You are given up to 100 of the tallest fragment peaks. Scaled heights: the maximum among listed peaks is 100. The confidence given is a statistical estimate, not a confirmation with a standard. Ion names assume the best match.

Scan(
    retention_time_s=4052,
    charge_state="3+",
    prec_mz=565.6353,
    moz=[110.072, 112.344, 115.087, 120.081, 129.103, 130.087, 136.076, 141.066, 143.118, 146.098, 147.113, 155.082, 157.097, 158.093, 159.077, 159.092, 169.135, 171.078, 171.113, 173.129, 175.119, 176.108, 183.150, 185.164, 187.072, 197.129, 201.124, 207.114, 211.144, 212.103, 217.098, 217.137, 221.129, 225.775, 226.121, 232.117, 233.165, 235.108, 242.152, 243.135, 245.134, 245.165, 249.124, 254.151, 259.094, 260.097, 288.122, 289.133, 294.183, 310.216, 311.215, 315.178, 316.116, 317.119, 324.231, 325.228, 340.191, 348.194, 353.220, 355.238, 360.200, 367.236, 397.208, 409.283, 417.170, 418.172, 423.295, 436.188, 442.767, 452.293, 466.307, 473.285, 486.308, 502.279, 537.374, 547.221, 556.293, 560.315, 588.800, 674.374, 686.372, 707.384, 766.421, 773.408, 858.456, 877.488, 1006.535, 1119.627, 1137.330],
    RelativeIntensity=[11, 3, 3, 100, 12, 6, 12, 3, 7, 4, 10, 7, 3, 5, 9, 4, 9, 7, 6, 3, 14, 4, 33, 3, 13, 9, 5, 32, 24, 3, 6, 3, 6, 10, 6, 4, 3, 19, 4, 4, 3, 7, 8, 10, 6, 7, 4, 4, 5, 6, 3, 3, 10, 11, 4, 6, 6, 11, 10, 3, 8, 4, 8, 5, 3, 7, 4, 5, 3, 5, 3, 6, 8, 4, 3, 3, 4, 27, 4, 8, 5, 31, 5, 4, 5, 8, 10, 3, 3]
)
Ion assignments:
- imm. F, 120.081
- y(1)-NH3, 158.093
- y(1), 175.119
- a(2), 207.114
- b(2)-H2O, 217.098
- b(2), 235.108
- b(3), 348.194
- y(3), 360.200
- internal-PIEG, 397.208
- y(4), 473.285
- y(5), 560.315
- y(6), 707.384
- y(8), 877.488
- y(9), 1006.535
- y(10), 1119.627
Top hit: SFLMPIEGIFSIQGR
How sure: very high, 99%
Modified residues: none | Formula: C78H123N19O21S | Calculated mass: 1693.8862 Da | Mass error: -1.2 ppm | Backbone bonds with an ion: 10 of 14 | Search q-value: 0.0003 | Precursor neutral mass: 1693.884 Da | Order not shown by the fragments: S1-F2, M4-P5, G8-I9, Q13-G14

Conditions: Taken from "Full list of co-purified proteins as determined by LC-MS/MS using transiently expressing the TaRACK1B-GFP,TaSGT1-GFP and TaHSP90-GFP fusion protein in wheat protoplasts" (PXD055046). This sample is of Triticum aestivum origin. Experimental condition: material: protoplasts; genotype: transient expression of TaSGT1-GFP; treatment: bait TaSGT1-GFP; time: 16 h after transfection; extract: immunoprecipitation eluate. enzyme=trypsin. The technique used to fragment the peptides was HCD.